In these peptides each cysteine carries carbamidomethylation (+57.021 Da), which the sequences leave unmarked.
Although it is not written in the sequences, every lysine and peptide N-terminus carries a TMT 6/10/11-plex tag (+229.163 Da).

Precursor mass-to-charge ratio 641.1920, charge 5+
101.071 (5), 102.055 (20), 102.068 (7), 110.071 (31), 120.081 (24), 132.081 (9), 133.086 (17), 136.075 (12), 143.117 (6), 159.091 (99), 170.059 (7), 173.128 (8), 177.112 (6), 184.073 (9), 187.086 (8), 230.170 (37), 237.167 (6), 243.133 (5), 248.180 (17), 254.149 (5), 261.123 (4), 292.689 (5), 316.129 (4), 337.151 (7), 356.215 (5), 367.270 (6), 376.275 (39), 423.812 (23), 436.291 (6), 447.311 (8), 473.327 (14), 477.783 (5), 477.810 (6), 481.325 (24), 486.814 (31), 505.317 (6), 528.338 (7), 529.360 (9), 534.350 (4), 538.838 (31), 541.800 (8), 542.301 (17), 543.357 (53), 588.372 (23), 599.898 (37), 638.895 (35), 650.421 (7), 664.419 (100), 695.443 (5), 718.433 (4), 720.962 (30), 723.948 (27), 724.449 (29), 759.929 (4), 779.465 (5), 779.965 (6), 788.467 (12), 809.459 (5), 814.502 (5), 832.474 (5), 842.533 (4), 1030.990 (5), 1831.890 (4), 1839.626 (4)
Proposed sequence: KNGLTLIELWEGLTVDDIKK, probability 99%
Modified residues: only the fixed ones; Chemical formula: C136[13C]16H253N29[15N]4O40; Theoretical neutral mass: 3200.9196 Da; Matched intensity: 69%; From protein: Succinyl-CoA:3-ketoacid coenzyme A transferase 1, mitochondrial (Oxct1, Q9D0K2); Protein positions: 481-500; Measured neutral mass: 3200.924 Da; Order not shown by the fragments: K1-L4
Matched peaks:
ion	m/z
imm E	102.055
imm W	159.091
whole tag	230.170
internal-IE	243.133
internal-WE	316.129
internal-LIE	356.215
y2^2+	367.270
y1	376.275
y3^2+	423.812
b4^2+	436.291
b5-H2O^2+	477.810
y4^2+	481.325
b5^2+	486.814
b6-H2O^2+	534.350
y5^2+	538.838
b6^2+	543.357
y6^2+	588.372
b7^2+	599.898
y7^2+	638.895
b8^2+	664.419
y8^2+	695.443
b9^2+	720.962
y9^2+	723.948
y9^2+ iso1	724.449
y10-H2O^2+	779.465
y10-H2O^2+ iso1	779.965
y10^2+	788.467

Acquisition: Source species: Mus musculus. The sample: material: primary lung fibroblasts; tmt channels: control, hypoosmotic, hyperosmotic, low temperature, high temperature (duplicates) mixed in one run. Digestion enzyme: trypsin. MS instrument: Q Exactive | fragmentation: HCD.